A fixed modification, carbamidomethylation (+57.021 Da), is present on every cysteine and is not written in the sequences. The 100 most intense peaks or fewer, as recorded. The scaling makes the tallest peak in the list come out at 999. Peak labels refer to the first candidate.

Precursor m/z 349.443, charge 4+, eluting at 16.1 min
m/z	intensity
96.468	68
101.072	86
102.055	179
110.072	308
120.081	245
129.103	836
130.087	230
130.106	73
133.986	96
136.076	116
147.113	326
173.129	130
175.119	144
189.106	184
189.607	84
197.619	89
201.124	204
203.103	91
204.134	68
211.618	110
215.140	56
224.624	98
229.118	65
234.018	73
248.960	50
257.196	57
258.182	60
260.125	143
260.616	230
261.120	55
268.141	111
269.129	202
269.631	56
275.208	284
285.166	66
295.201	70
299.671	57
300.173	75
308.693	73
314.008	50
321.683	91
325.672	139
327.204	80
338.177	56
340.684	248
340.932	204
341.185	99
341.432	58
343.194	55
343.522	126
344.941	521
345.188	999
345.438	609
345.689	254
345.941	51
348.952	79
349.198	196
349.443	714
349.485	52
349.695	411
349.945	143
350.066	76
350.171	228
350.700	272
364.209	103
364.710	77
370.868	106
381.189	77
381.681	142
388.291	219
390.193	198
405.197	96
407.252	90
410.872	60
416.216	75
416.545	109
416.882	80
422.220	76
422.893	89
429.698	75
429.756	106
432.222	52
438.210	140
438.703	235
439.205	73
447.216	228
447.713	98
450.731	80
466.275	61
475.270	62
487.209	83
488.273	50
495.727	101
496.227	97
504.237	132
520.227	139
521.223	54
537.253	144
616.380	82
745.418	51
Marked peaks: 147.113 = y1 | 275.208 = y2 | 388.291 = y3 | 616.380 = y5 | 308.693 = y5(2+) | 745.418 = y6 | 429.756 = y7(2+) | 370.868 = y9(3+) | 285.166 = b2 | 211.618 = b3(2+) | 537.253 = b4 | 269.129 = b4(2+) | 325.672 = b5(2+) | 390.193 = b6(2+) | 447.216 = b7(2+) | 504.237 = b8(2+) | 129.103 = y1-18 | 130.087 = y1-17 | 257.196 = y2-18 | 258.182 = y2-17 | 364.209 = y6-18(2+) | 268.141 = b2-17 | 405.197 = b3-17 | 203.103 = b3-17(2+) | 520.227 = b4-17 | 260.125 = b4-18(2+) | 260.616 = b4-17(2+) | 381.189 = b6-18(2+) | 381.681 = b6-17(2+) | 438.210 = b7-18(2+) | 438.703 = b7-17(2+) | 495.727 = b8-17(2+) | 101.072 = a1 | 344.941 = prec-18(4+) | 345.188 = prec-17(4+) | 349.443 = prec(4+) | 201.124 = int(DL-28) | 229.118 = int(DL) | 102.055 = Imm-E | 110.072 = Imm-H | 130.106 = y1-18+i | 261.120 = b4-17(2+)+i | 269.631 = b4(2+)+i | 345.438 = prec-17(4+)+i | 345.689 = prec-17(4+)+2i | 345.941 = prec-17(4+)+3i | 349.695 = prec(4+)+i | 349.945 = prec(4+)+2i | 364.710 = y6-18(2+)+i | 439.205 = b7-17(2+)+i | 447.713 = b7(2+)+i | 496.227 = b8-17(2+)+i
First choice: QRHDLENNLKK (99%)
Explained intensity: 68% | Bond coverage: 9 of 10 | Neutral mass: 1393.743 Da

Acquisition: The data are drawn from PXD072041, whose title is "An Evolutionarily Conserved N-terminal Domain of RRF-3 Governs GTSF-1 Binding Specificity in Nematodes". The study's record names Caenorhabditis briggsae and Pristionchus pacificus. Experimental condition: material: whole animals (gravid adults); genotype: wild type; treatment: IgG control (rabbit IgG); time: adult; extract: immunoprecipitation. Peptides were produced with trypsin as the protease. The fragmentation method was HCD, and the measurements were made on Q Exactive Plus.